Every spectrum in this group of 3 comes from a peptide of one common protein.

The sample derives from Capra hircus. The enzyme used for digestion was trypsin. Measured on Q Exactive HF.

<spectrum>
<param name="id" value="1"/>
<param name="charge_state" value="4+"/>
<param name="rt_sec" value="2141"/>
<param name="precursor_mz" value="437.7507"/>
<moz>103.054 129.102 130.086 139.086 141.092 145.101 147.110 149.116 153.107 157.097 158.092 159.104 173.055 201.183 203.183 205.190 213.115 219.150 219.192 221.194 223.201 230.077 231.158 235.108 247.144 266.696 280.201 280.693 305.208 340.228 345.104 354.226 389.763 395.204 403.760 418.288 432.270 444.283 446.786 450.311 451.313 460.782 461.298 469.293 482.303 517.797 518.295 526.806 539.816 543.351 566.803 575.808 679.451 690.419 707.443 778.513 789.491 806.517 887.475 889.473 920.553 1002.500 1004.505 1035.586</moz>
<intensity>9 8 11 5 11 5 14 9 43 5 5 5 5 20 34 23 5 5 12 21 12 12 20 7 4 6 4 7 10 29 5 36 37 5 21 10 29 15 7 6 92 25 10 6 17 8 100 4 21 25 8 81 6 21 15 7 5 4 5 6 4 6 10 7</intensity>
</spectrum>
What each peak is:
* 518.295 = b(7) 2+
* 451.313 = y(1)
* 575.808 = b(8) 2+
* 354.226 = b(3) 2+
* 432.270 = b(5) 2+
* 543.351 = b(2)-NH3
* 460.782 = b(6) 2+
* 403.760 = b(4) 2+
* 690.419 = b(3)-NH3
* 231.158 = b(1) 2+
* 707.443 = b(3)
* 230.077 = internal GGD
* 305.208 = tag ion
* 129.102 = internal VG-CO
* 566.803 = b(8)-H2O 2+
* 778.513 = a(4)
* 280.693 = b(2) 2+
* 1035.586 = b(7)
* 679.451 = a(3)
* 173.055 = internal GD
* 157.097 = internal VG
* 789.491 = b(4)-NH3
* 345.104 = internal GGDD
* 920.553 = b(6)
* 247.144 = internal VF
* 806.517 = b(4)
Best hit: (+304.21)-RVFVGGDDFK(+304.21) - 0.99

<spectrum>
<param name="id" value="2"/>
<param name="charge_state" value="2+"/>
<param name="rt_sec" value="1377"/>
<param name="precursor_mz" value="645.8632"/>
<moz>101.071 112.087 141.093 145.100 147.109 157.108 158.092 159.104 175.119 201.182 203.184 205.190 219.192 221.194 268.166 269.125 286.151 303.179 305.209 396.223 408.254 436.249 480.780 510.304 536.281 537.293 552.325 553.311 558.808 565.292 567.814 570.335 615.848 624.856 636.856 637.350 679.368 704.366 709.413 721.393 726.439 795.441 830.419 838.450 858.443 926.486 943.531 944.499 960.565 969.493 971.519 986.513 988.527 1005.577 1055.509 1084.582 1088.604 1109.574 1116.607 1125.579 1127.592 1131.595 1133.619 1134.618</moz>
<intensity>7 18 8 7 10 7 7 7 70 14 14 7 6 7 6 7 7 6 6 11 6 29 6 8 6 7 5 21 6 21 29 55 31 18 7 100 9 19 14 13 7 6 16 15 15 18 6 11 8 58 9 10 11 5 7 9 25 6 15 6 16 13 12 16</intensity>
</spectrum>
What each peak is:
* 637.350 = prec-NH3 2+
* 175.119 = y(1)
* 570.335 = y(5)
* 436.249 = b(1)
* 553.311 = y(5)-NH3
* 565.292 = b(2)
* 704.366 = b(3)-NH3
* 112.087 = immonium R-NH3
* 1116.607 = b(7)
* 838.450 = y(7)-NH3
* 858.443 = b(5)-NH3
* 709.413 = y(6)-NH3
* 721.393 = b(3)
* 396.223 = internal PGLQ
* 971.519 = b(6)-NH3
* 286.151 = y(2)-NH3
* 636.856 = prec-H2O 2+
* 726.439 = y(6)
* 537.293 = a(2)
* 101.071 = immonium Q
* 157.108 = y(1)-H2O
* 158.092 = y(1)-NH3
* 268.166 = internal PGL
* 408.254 = a(1)
* 558.808 = b(7) 2+
* 303.179 = y(2)
* 305.209 = tag ion
Best hit: (+304.21)-MERPGLQR - 0.98

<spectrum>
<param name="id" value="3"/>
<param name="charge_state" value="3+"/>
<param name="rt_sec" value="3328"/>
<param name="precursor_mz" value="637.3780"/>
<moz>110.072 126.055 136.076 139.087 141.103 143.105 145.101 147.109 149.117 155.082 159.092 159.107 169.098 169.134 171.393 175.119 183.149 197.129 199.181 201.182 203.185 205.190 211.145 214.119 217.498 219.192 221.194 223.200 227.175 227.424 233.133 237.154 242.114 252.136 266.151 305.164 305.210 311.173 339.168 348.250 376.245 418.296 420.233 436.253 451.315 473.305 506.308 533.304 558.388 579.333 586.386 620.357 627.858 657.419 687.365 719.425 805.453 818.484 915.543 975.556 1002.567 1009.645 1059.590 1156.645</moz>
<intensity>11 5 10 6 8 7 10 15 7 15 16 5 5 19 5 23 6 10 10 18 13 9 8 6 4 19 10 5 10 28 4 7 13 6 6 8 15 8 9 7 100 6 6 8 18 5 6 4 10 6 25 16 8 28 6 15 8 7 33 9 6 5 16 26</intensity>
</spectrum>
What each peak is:
* 376.245 = b(1)
* 915.543 = y(8)
* 657.419 = b(4)
* 1156.645 = y(11)
* 586.386 = b(3)
* 175.119 = y(1)
* 169.134 = internal PV-CO
* 620.357 = y(5)
* 1059.590 = y(10)
* 305.210 = tag ion
* 719.425 = y(6)
* 155.082 = internal PG
* 242.114 = internal PGS
* 197.129 = internal PV
* 558.388 = a(3)
* 339.168 = internal PPGS
* 211.145 = internal PL
* 305.164 = y(2)-NH3
* 141.103 = internal AP-CO
* 348.250 = a(1)
* 818.484 = y(7)
* 1002.567 = y(9)
* 183.149 = internal PL-CO
* 506.308 = y(4)
* 266.151 = internal APP
* 252.136 = internal PPG
* 214.119 = internal VN
* 169.098 = internal AP
* 473.305 = b(2)
* 533.304 = internal PLAPPG
Best hit: (+304.21)-APLAPPGSPVVNALFR - 0.99

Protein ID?
Inositol-3-phosphate synthase 1 (ISYNA1, A0A452FRH9).

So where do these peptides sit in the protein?
RVFVGGDDFK (296-305), APLAPPGSPVVNALFR (466-481), MERPGLQR (508-515).

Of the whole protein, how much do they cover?
In residues: 34 of 557, or 6%.